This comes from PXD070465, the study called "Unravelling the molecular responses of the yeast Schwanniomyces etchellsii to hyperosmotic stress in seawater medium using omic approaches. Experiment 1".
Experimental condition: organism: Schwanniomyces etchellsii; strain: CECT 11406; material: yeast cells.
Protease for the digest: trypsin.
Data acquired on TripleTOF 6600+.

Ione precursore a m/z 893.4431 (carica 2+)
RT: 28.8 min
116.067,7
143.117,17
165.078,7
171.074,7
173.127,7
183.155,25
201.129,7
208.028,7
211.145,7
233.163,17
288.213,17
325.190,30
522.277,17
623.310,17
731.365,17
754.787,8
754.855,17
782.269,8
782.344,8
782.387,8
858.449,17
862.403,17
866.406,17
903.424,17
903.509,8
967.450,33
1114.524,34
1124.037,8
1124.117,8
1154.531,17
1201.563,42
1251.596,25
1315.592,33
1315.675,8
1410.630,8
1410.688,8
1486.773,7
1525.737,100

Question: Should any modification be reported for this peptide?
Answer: Yes. Modification entry: oxidation on M13.

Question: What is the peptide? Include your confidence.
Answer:
1) FLPLNSFTNETSM[+15.9949]LR (0.99)

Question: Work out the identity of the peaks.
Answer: 211.145: internal-LP | 233.163: a2 | 325.190: internal-PLN | 522.277: y4 | 623.310: y5 | 754.855: y13-NH3^2 | 866.406: y7 | 967.450: y8 | 1114.524: y9 | 1201.563: y10 | 1251.596: y11-CH4SO | 1315.592: y11 | 1410.688: y12-H2O | 1525.737: y13

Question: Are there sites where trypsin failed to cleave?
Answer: None present.

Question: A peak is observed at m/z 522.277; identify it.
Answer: Ion: y4. m/z: 522.277. Corresponds to the last 4 residues (SMLR), charge 1+.